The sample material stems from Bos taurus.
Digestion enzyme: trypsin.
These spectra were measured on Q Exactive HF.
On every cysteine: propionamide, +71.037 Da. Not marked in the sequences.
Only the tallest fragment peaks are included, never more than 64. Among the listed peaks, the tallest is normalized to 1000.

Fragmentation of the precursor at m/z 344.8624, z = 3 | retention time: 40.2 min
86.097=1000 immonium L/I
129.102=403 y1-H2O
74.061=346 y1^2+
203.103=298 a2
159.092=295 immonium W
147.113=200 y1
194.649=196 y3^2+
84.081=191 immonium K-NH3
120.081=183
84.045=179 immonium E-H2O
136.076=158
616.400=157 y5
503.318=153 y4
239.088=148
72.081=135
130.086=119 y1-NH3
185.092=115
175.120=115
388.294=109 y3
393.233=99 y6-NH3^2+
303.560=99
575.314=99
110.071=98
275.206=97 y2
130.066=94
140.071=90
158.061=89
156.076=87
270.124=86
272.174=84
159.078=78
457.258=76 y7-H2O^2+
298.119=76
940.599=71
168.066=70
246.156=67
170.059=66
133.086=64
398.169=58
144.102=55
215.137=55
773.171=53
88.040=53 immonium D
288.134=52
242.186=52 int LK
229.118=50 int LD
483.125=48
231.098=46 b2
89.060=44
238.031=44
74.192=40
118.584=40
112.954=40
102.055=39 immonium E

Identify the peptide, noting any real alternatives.
  TEWLDLKK	confident, 99%

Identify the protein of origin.
La-related protein 7 (LARP7, A0A3Q1LP50), residues 379 to 386.

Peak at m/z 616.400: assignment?
mz=616.400; ion=y5; description=the last 5 residues (LDLKK), charge 1+

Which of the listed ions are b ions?
b2.